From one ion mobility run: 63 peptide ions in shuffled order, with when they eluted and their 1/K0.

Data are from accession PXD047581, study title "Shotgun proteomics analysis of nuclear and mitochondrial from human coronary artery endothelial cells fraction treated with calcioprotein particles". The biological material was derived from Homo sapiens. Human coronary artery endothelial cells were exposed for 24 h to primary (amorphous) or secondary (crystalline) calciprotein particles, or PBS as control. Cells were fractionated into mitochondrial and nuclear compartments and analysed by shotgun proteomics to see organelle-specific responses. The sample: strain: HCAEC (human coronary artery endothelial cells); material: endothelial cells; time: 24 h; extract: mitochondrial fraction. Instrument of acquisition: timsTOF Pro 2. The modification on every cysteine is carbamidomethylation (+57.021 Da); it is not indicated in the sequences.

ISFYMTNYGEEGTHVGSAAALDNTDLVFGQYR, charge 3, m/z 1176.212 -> 1/K0 1.121, RT 45.8 min
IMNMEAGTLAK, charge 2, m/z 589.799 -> 1/K0 0.888, RT 21.0 min
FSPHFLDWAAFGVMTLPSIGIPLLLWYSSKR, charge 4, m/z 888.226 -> 1/K0 1.117, RT 54.6 min
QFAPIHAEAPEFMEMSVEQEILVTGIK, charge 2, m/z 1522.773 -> 1/K0 1.432, RT 50.8 min
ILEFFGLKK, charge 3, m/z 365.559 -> 1/K0 0.707, RT 33.6 min
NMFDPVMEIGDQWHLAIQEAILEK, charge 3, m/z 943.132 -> 1/K0 0.999, RT 53.0 min
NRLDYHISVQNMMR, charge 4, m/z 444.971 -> 1/K0 0.781, RT 25.5 min
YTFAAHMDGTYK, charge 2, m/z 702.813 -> 1/K0 0.968, RT 17.9 min
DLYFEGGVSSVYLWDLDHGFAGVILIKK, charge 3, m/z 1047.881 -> 1/K0 1.268, RT 52.0 min
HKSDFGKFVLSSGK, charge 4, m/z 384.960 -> 1/K0 0.741, RT 13.8 min
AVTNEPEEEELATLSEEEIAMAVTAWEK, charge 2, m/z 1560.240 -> 1/K0 1.452, RT 53.6 min
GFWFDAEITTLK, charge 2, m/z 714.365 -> 1/K0 1.013, RT 47.4 min
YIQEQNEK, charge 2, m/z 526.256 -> 1/K0 0.834, RT 15.1 min
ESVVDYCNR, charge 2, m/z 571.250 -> 1/K0 0.857, RT 12.1 min
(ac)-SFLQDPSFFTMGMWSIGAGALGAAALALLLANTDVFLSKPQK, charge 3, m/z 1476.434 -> 1/K0 1.525, RT 54.9 min
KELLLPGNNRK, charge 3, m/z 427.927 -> 1/K0 0.772, RT 9.3 min
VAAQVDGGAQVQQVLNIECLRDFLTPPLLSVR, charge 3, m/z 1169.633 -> 1/K0 1.282, RT 52.8 min
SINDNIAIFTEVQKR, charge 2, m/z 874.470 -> 1/K0 1.141, RT 33.2 min
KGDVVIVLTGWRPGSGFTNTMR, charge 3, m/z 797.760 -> 1/K0 0.947, RT 39.6 min
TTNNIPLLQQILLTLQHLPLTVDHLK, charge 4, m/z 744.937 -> 1/K0 0.961, RT 54.5 min
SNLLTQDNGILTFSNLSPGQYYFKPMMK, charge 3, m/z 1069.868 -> 1/K0 1.079, RT 49.9 min
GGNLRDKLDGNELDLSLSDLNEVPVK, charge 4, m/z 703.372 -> 1/K0 0.940, RT 41.5 min
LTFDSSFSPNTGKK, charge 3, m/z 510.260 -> 1/K0 0.790, RT 20.9 min
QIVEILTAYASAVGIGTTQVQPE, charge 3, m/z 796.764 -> 1/K0 1.093, RT 52.9 min
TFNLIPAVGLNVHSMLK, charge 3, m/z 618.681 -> 1/K0 0.930, RT 46.5 min
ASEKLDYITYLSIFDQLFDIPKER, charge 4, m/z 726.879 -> 1/K0 0.939, RT 52.9 min
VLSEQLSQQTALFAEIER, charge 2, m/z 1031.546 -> 1/K0 1.196, RT 43.7 min
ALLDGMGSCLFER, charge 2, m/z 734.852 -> 1/K0 0.994, RT 42.7 min
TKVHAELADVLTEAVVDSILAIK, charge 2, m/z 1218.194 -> 1/K0 1.292, RT 53.1 min
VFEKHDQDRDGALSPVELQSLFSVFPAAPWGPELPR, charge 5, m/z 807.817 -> 1/K0 0.925, RT 51.9 min
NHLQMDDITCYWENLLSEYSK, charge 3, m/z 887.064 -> 1/K0 0.958, RT 51.8 min
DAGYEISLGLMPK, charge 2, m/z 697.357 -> 1/K0 1.030, RT 42.2 min
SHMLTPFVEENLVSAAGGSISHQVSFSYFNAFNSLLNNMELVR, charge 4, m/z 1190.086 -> 1/K0 1.062, RT 53.2 min
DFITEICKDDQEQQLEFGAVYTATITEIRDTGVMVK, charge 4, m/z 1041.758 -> 1/K0 1.169, RT 52.3 min
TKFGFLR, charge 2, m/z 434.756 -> 1/K0 0.800, RT 18.2 min
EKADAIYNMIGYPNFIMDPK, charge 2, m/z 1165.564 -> 1/K0 1.244, RT 46.7 min
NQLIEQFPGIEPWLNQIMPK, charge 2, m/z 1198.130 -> 1/K0 1.281, RT 52.8 min
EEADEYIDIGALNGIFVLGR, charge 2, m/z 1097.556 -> 1/K0 1.217, RT 52.4 min
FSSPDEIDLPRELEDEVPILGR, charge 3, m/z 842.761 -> 1/K0 0.927, RT 49.7 min
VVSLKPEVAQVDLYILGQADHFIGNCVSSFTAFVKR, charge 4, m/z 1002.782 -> 1/K0 1.201, RT 52.9 min
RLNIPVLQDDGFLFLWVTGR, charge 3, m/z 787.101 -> 1/K0 0.925, RT 53.1 min
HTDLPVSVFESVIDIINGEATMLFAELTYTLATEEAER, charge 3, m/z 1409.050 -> 1/K0 1.244, RT 54.8 min
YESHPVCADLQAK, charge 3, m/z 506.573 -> 1/K0 0.795, RT 11.7 min
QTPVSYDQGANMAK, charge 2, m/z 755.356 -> 1/K0 0.979, RT 14.7 min
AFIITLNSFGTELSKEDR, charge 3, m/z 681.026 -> 1/K0 0.906, RT 43.2 min
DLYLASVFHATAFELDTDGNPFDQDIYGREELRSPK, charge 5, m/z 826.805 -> 1/K0 1.023, RT 50.8 min
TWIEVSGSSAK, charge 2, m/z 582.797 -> 1/K0 0.879, RT 19.6 min
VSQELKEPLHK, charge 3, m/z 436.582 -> 1/K0 0.730, RT 9.1 min
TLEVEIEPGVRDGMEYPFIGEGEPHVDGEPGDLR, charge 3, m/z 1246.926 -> 1/K0 1.198, RT 43.9 min
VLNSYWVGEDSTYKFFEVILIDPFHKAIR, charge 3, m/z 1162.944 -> 1/K0 1.303, RT 52.1 min
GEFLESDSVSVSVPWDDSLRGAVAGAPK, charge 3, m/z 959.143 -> 1/K0 1.056, RT 44.7 min
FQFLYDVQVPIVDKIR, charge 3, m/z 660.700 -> 1/K0 0.841, RT 48.1 min
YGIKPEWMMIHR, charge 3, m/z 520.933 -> 1/K0 0.794, RT 27.7 min
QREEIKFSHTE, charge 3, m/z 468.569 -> 1/K0 0.750, RT 8.7 min
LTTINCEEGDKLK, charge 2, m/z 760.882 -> 1/K0 1.027, RT 13.5 min
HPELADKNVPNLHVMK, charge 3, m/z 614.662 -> 1/K0 0.890, RT 18.0 min
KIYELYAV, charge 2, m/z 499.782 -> 1/K0 0.844, RT 29.0 min
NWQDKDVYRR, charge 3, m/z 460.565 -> 1/K0 0.747, RT 9.1 min
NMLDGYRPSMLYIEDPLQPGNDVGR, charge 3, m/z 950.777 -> 1/K0 1.090, RT 47.6 min
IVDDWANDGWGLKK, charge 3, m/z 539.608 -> 1/K0 0.821, RT 29.9 min
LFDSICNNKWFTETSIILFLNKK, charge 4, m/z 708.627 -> 1/K0 0.936, RT 50.8 min
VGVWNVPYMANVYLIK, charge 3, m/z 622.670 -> 1/K0 0.890, RT 50.5 min
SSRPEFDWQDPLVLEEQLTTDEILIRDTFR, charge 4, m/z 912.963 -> 1/K0 1.017, RT 52.8 min